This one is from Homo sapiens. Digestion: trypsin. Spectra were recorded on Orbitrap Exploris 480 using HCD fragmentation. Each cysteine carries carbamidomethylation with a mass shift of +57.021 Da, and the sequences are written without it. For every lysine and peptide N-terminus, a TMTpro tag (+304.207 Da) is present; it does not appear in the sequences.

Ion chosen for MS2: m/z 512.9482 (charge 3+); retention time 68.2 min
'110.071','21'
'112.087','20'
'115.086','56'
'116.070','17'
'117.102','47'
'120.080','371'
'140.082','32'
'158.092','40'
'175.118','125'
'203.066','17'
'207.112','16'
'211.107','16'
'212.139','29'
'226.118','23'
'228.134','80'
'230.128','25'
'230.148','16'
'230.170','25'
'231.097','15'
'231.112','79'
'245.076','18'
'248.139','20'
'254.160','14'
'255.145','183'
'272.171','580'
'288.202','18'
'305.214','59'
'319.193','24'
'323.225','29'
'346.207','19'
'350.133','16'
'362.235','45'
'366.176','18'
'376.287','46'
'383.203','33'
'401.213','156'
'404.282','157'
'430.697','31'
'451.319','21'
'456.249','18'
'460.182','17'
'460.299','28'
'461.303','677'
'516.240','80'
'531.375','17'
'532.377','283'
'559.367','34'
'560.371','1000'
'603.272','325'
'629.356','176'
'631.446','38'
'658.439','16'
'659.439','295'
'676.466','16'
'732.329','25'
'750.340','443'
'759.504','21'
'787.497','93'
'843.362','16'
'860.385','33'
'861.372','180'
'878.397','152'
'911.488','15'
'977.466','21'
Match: VGVVQFSDEPR (0.99)
Monoisotopic mass: 1535.8268 Da | Backbone bonds with an ion: 10 of 10 | Taxon: Homo sapiens | Neutral mass: 1535.823 Da | Residues the ladder does not order: none
What each peak is: 175.118 is y(1) | 272.171 is y(2) | 401.213 is y(3) | 516.240 is y(4) | 603.272 is y(5) | 750.340 is y(6) | 878.397 is y(7) | 977.466 is y(8) | 404.282 is b(1) | 461.303 is b(2) | 560.371 is b(3) | 659.439 is b(4) | 787.497 is b(5) | 158.092 is y(1)-NH3 | 254.160 is y(2)-H2O | 255.145 is y(2)-NH3 | 383.203 is y(3)-H2O | 732.329 is y(6)-H2O | 860.385 is y(7)-H2O | 861.372 is y(7)-NH3 | 430.697 is y(7)-H2O++ | 376.287 is a(1) | 532.377 is a(3) | 631.446 is a(4) | 759.504 is a(5) | 203.066 is int. SD | 228.134 is int. VQ | 245.076 is int. DE | 350.133 is int. FSD | 112.087 is immonium R-NH3 | 120.080 is immonium F | 305.214 is cleaved tag